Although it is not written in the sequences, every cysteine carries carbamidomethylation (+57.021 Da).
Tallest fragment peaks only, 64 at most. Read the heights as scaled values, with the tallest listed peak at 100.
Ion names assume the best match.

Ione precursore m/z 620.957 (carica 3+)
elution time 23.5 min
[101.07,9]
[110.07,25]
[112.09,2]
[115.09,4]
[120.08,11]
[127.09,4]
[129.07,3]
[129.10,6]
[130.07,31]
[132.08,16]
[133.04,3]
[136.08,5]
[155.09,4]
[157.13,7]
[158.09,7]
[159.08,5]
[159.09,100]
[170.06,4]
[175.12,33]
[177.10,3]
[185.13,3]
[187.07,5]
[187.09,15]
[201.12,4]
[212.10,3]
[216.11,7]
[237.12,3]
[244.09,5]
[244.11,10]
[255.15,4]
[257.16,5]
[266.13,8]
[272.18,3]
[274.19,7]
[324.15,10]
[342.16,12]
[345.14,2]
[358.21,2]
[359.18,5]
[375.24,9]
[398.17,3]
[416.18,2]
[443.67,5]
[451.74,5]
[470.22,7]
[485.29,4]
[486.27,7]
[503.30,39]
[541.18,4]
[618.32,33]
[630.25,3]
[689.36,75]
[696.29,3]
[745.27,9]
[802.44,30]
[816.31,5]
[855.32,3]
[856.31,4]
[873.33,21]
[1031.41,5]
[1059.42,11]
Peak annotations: 159.09 (W immonium); 689.36 (y6); 503.30 (y4); 175.12 (y1); 618.32 (y5); 802.44 (y7); 110.07 (H immonium); 873.33 (b8); 187.09 (b2-18); 342.16 (b3); 120.08 (F immonium); 1059.42 (b9); 324.15 (b3-18); 244.11 (int. GW); 745.27 (b6); 101.07 (Q immonium); 375.24 (y3); 266.13 (int. HQ); 470.22 (b4); 157.13 (int. LA-28); 216.11 (int. GW-28); 158.09 (y1-17); 274.19 (y2); 486.27 (y4-17); 816.31 (b7); 159.08 (int. DA-28); 244.09 (int. DQ); 187.07 (int. DA); 257.16 (y2-17); 1031.41 (a9); 201.12 (int. TV); 485.29 (y4-18); 856.31 (b8-17); 541.18 (int. HQCD); 129.07 (int. AG); 133.04 (C(cam) immonium); 630.25 (b5); 177.10 (a2); 185.13 (int. LA); 855.32 (b8-18); 112.09 (R-17 immonium); 416.18 (int. ADQT); 345.14 (int. DQT); 358.21 (y3-17)
Assignment: GFHQCDAGWLADQTVR
Est. probability: 0.99
Formula: C80H117N25O25S
Calculated monoisotopic mass: 1859.8373 Da
Bond coverage: 13 of 15
Protein match: Aggrecan core protein (ACAN, P16112)
Location: 195-210
Protein's organism: Homo sapiens
Precursor neutral mass: 1859.849 Da

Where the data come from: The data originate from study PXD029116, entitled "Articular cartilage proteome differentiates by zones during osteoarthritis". The sample material stems from Homo sapiens. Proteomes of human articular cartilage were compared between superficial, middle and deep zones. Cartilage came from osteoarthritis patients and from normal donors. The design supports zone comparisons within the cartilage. Recorded for this sample: material: articular cartilage; extract: deep zone. Proteins were digested with trypsin. Measurements were performed with Q Exactive as the instrument.